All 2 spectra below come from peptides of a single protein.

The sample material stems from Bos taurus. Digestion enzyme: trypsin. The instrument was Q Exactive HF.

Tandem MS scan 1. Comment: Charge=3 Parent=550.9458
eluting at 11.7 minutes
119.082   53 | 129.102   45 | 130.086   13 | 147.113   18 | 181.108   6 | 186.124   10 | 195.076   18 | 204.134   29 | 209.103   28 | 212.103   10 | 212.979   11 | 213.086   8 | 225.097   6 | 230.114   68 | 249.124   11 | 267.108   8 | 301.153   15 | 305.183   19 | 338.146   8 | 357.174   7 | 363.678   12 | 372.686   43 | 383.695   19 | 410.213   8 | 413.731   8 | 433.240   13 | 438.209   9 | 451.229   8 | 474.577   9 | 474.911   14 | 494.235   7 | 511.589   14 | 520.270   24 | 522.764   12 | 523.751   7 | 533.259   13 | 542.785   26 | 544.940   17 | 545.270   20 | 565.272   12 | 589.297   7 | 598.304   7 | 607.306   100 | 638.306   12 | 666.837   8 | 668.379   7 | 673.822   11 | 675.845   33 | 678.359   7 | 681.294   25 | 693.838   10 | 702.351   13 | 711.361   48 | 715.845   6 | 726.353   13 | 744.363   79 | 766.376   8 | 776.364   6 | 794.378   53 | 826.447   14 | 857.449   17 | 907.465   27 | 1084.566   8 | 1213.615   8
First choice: TQAHENIIHSSGATGK (firm, 99%)
Matched peaks: y1 at 147.113, y2 at 204.134, y3 at 305.183, y5 at 433.240, y6 at 520.270, y7 at 607.306, y8 at 744.363, y8++ at 372.686, y9 at 857.449, y11 at 1084.566, y11++ at 542.785, y12 at 1213.615, y13++ at 675.845, y14++ at 711.361, y14+++ at 474.577, b2 at 230.114, b3 at 301.153, b4 at 438.209, b6 at 681.294, b7 at 794.378, b8 at 907.465, b9++ at 522.764, b12++ at 638.306, b13++ at 673.822, y1-H2O at 129.102, y1-NH3 at 130.086, y2-H2O at 186.124, y7-H2O at 589.297, y8-H2O at 726.353, y8-H2O++ at 363.678, y12-H2O++ at 598.304, y13-H2O++ at 666.837, y14-H2O++ at 702.351, y15-H2O++ at 766.376, b2-H2O at 212.103, b2-NH3 at 213.086, b7-H2O at 776.364, a4 at 410.213, precursor-H2O+++ at 544.940, precursor-NH3+++ at 545.270, internal-AH-CO at 181.108, internal-AH at 209.103, internal-HS at 225.097, internal-HE at 267.108, internal-AHE at 338.146, internal-ENI at 357.174, internal-HENI at 494.235, y14+++ 13C at 474.911

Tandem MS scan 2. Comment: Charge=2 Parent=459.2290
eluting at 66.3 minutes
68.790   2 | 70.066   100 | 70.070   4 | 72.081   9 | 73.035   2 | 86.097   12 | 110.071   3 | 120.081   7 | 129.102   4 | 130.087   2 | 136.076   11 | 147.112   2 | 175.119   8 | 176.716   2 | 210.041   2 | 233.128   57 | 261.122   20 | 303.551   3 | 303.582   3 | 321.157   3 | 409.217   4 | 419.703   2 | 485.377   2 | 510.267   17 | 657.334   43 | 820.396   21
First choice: PYFTAYR (firm, 99%)
Matched peaks: y1 at 175.119, y3 at 409.217, y4 at 510.267, y5 at 657.334, y6 at 820.396, b2 at 261.122, y2-NH3 at 321.157, a2 at 233.128, Imm-P at 70.066, Imm-F at 120.081, Imm-Y at 136.076

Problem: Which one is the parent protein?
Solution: Zeta-crystallin (CRYZ, O97764).

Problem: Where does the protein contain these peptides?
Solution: PYFTAYR (132-138), TQAHENIIHSSGATGK (309-324).

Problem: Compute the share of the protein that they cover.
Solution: 7% coverage, from 23 of 330 residues.